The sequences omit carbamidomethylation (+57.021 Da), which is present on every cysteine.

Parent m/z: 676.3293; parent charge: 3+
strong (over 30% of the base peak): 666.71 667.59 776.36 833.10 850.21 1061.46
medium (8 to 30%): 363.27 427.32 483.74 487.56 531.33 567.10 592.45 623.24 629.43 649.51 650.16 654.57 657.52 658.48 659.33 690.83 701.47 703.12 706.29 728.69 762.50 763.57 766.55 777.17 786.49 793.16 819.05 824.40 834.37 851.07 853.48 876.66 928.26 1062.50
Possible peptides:
1. HQNIVNFLDCYFLSEK (confidence 99%)
Modified residues: only the fixed ones
Theoretical neutral mass: 2025.9618 Da
Mass error: +2.1 ppm
Intensity explained: 41%
Cleavages seen: 9 of 15
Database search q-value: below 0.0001
Measured neutral mass: 2025.966 Da
Residues whose order the peaks leave open: H1-V5, D9-C10, E15-K16
Ion assignments: 363.27 -> y3; 427.32 -> b7(2+); 483.74 -> b8(2+); 531.33 -> y8(2+); 592.45 -> b5; 623.24 -> y5; 703.12 -> b11(2+); 706.29 -> b6; 776.36 -> b12(2+); 786.49 -> y6; 833.10 -> b13(2+); 853.48 -> b7; 876.66 -> b14(2+); 1061.46 -> y8; 1062.50 -> y8 13C

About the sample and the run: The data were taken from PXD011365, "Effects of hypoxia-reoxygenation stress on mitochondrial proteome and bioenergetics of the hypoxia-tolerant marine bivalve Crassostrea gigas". Species sampled: Magallana gigas. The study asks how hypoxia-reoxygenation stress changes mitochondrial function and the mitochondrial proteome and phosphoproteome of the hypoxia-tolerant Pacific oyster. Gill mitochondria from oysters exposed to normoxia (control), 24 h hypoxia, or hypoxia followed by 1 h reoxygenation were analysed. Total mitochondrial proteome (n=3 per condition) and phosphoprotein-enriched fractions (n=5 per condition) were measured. Experimental condition: material: gill mitochondria; extract: phosphoprotein-enriched mitochondrial proteins. Digest: trypsin. Fragmentation = CID. Fragments were measured at unit resolution, so match them within 0.5 m/z.